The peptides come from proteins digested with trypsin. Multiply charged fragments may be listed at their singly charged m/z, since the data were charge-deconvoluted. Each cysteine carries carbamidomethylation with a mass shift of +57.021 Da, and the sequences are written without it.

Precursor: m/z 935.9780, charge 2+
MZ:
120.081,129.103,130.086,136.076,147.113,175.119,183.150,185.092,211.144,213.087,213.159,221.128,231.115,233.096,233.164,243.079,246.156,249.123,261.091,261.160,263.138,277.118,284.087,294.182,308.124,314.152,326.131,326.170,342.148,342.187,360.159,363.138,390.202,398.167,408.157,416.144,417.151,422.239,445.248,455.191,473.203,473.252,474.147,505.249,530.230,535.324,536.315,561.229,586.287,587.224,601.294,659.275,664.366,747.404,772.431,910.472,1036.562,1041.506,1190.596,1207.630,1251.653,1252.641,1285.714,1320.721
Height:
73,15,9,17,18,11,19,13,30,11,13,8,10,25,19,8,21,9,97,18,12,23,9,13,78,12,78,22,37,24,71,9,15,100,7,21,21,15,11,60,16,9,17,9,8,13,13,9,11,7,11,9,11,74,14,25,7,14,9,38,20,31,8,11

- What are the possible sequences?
  EMVLFPLMYPDLFQK
Confidence: firm, 98%

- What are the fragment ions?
  147.11 -> y1; 422.24 -> y3; 535.32 -> y4; 747.40 -> y6; 910.47 -> y7; 1041.51 -> y8; 1251.65 -> y10; 261.09 -> b2; 360.16 -> b3; 129.10 -> y1-H2O; 130.09 -> y1-NH3; 243.08 -> b2-H2O; 342.15 -> b3-H2O; 233.10 -> a2; 326.17 -> int(PDL); 342.19 -> int(PLM); 505.25 -> int(PLMY); 601.29 -> int(PDLFQ); 120.08 -> imm F; 136.08 -> imm Y

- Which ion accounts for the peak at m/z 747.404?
  Peak at m/z 747.404, assigned y6: the last 6 residues (PDLFQK), charge 1+.